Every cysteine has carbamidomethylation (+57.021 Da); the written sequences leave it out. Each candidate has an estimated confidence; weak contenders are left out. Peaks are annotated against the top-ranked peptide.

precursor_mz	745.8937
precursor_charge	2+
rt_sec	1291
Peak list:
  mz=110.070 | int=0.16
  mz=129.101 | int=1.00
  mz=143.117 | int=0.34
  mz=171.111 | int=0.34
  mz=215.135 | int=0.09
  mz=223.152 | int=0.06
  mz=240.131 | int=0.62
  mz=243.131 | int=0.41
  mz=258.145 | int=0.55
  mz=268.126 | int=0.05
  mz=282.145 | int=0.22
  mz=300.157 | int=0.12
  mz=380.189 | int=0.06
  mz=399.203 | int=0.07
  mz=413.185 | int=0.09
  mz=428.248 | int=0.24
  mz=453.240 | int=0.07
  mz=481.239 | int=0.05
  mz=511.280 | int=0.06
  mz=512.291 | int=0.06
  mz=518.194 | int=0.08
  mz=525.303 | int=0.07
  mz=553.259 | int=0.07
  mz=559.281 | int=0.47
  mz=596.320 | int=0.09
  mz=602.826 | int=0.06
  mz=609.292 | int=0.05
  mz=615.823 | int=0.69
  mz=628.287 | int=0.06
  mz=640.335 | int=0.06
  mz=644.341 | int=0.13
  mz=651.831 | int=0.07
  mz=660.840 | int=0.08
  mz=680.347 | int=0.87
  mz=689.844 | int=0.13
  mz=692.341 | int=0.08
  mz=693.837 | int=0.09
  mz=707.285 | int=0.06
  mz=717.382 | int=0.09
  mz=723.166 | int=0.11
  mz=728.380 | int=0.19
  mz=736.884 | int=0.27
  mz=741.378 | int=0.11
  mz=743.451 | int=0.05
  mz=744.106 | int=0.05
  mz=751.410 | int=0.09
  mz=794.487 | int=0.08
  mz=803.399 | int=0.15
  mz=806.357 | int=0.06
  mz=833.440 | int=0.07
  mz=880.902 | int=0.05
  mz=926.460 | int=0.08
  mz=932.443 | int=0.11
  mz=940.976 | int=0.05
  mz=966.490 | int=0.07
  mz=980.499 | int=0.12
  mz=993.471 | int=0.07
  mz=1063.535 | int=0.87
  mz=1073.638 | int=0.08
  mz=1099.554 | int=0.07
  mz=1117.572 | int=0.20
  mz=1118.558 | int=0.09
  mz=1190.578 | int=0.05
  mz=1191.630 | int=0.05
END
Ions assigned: y4 511.280; y5 640.335; y6 741.378; y8 966.490; y9 1063.535; y10 1191.630; y10(2+) 596.320; y11(2+) 660.840; b2 171.111; b3 300.157; b4 428.248; b5 525.303; b9 980.499; b10 1117.572; b10(2+) 559.281; b11(2+) 615.823; b12(2+) 680.347; y2-H2O 243.131; y11-H2O(2+) 651.831; b3-H2O 282.145; b8-H2O 833.440; b10-H2O 1099.554; a2 143.117; parent-H2O(2+) 736.884; int. EK-H2O 240.131; int. EK 258.145; int. EHI 380.189; int. TEHI 481.239; int. PPQTE 553.259; imm. H 110.070
Rank 1: AVEKPPQTEHIEL
Confidence in the match: 99%
Runners-up: none close
Modifications: none; Elemental formula: C66H107N17O22; Calculated mass: 1489.7777 Da; Mass error: -3.2 ppm; Matched intensity: 67%; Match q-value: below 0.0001; Protein's organism: Homo sapiens; Measured neutral mass: 1489.773 Da; Order taken from the database: A1-V2, P6-Q7

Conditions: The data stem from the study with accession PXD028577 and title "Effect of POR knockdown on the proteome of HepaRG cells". Organism(s): Homo sapiens. Proteomic effects of CRISPR/Cas9-mediated POR knockdown in the human hepatic cell line HepaRG were studied. Two independent POR knockdown lines were compared with a vector control line using label-free LC-MS/MS, with three biological replicates each. Conditions of this sample: strain: HepaRG; material: differentiated HepaRG cells. Proteolytic enzyme: trypsin. The spectra were recorded on 6550 iFunnel Q-TOF LC/MS.